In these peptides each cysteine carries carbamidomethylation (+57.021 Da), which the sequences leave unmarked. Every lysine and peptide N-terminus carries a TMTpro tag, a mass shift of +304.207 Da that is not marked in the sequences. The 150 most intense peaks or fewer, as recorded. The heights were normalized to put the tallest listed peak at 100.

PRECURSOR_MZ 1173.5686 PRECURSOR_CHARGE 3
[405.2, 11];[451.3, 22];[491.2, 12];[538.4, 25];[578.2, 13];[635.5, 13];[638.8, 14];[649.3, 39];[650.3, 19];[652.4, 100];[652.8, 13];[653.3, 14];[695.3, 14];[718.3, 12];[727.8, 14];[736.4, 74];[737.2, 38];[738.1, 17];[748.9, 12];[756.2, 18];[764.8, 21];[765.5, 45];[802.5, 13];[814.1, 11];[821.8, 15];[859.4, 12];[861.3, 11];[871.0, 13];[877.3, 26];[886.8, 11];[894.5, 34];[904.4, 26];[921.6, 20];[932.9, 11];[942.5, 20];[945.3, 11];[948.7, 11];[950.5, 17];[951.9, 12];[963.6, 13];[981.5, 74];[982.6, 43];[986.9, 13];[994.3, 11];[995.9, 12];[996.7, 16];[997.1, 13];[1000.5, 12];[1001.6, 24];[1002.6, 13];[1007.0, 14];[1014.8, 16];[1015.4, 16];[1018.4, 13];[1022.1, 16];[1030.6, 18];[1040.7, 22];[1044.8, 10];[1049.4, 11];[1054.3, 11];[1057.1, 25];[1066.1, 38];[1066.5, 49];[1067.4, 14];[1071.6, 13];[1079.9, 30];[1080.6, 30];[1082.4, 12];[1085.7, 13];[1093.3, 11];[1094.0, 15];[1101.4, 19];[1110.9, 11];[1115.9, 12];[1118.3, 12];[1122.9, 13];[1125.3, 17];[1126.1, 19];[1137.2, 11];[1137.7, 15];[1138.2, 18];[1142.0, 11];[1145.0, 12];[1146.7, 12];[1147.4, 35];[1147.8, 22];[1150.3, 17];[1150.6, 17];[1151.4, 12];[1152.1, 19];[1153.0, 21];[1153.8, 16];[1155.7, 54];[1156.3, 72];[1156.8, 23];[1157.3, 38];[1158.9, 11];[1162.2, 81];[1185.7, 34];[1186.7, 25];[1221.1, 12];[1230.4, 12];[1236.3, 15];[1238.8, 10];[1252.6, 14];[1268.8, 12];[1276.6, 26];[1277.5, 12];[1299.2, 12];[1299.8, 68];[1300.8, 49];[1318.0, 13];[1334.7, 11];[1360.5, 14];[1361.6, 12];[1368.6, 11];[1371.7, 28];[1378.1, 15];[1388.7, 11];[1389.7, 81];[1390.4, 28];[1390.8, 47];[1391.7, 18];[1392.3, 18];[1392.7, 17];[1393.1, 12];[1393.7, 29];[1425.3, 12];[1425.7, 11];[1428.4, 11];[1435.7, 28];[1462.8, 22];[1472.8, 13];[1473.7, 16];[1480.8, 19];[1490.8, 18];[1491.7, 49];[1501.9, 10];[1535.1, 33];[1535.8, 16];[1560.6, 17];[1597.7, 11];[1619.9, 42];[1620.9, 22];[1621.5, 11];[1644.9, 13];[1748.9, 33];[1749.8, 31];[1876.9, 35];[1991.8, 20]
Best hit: GESASPANEEITEEQNGTANGFSEINSK, 99%
Modified residues: only the fixed ones
Formula: C134[13C]14H234N36[15N]4O58
Mass error: -2.9 ppm
Explained intensity: 37%
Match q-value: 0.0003
From protein: Polycomb protein SUZ12 (SUZ12, Q15022)
Protein positions: 691-718
Precursor neutral mass: 3517.684 Da
Stretches of unproven order: G1-S3, P6-A7, N8-E9, G17-A19, G21-F22
What each peak is:
451.3,y1
538.4,y2
578.2,b3
649.3,b4
650.3,b4 13C
652.4,y3
736.4,b5
737.2,b5 13C
765.5,y4
894.5,y5
904.4,b7
950.5,y15++
963.6,y6-H2O
981.5,y6
982.6,y6 13C
995.9,b16++
1000.5,b8-H2O
1147.4,b9
1185.7,y8
1276.6,b10
1277.5,b10 13C
1299.8,y9
1300.8,y9 13C
1371.7,b11-H2O
1389.7,b11
1392.3,y23++
1435.7,y24++
1472.8,b12-H2O
1490.8,b12
1535.1,b27++
1619.9,b13
1620.9,b13 13C
1748.9,b14
1749.8,b14 13C
1876.9,b15

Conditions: The biological source of the sample is Homo sapiens. The sample: strain: Ramos; material: cells; extract: streptavidin enrichment of probe-labelled proteins (protein-directed ABPP); method: TMT multiplex, MS3, Orbitrap; multiplexed conditions: DMSO or competitors FWG-1A, FWG-1B, FWG-2A, FWG-2B (50 µM, 3 h) followed by alkyne probes FWG-3A, FWG-3B, FWG-4A, FWG-4B (10 µM, 1 h); fraction: 03. Protease for the digest: trypsin. These are CID spectra. Fragments were measured at unit resolution, so match them within 0.5 m/z.